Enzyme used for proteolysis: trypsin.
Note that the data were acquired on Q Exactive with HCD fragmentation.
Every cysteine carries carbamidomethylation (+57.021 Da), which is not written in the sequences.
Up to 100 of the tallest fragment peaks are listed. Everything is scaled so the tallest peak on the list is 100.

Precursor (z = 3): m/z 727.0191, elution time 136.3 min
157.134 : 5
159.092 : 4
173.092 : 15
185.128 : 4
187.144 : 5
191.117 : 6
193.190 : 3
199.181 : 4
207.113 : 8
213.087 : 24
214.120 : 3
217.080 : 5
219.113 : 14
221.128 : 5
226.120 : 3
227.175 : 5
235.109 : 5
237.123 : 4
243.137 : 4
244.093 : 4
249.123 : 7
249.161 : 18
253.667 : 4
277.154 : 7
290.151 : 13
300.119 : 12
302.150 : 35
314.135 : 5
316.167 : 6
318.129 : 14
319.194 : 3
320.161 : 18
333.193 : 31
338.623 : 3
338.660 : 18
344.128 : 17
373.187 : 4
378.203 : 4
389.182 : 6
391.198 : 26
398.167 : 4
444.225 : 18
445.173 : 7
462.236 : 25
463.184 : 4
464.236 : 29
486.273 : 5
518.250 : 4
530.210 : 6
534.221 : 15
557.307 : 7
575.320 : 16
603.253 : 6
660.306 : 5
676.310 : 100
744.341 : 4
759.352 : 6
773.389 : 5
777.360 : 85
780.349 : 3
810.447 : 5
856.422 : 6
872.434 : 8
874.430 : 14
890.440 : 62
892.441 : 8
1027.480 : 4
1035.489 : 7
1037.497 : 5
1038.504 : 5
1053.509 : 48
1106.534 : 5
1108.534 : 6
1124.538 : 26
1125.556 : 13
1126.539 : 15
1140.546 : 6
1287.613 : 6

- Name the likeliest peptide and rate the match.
  ATFAAISETYAYLTPDMWK [99%]

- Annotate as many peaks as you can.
  676.31 = y5 | 777.36 = y6 | 890.44 = y7 | 1053.51 = y8 | 302.15 = b3-H2O | 333.19 = y2 | 464.24 = y3 | 1124.54 = y9 | 391.20 = b4 | 462.24 = b5 | 213.09 = internal PD | 338.66 = y5++ | 444.23 = b5-H2O | 320.16 = b3 | 249.16 = internal YL-CO | 344.13 = internal PDM | 575.32 = b6 | 1126.54 = b11 | 173.09 = b2 | 219.11 = internal FA | 874.43 = b9-H2O | 318.13 = internal MW | 290.15 = internal FAA | 207.11 = internal YA-CO | 872.43 = y7-H2O | 892.44 = b9 | 277.15 = internal YL | 445.17 = internal TPDM | 1035.49 = y8-H2O | 557.31 = b6-H2O | 249.12 = internal TF | 759.35 = y12++ | 1108.53 = b11-H2O | 1287.61 = y10 | 191.12 = internal FA-CO | 530.21 = internal PDMW | 389.18 = y6++ | 316.17 = y2-NH3 | 217.08 = internal SE | 235.11 = internal YA | 1038.50 = b10-H2O 13C | 1106.53 = y9-H2O | 1037.50 = b10-H2O | 773.39 = b8-H2O | 157.13 = internal AI-CO | 314.14 = internal TPD | 221.13 = internal TF-CO | 185.13 = internal AI | 378.20 = internal YLT | 518.25 = y8-H2O++ | 159.09 = immonium W | 373.19 = b4-H2O

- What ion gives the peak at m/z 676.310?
  You are looking at y5 at m/z 676.310, which corresponds to the last 5 residues (PDMWK), charge 1+.

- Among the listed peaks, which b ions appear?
  b2, b3, b4, b5, b6, b9 and b11.

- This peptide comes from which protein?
  Small ribosomal subunit protein uS5 (NEMVEDRAFT_v1g178799, A7RJJ7), residues 223 to 241.

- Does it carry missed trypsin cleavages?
  Missed sites: 0.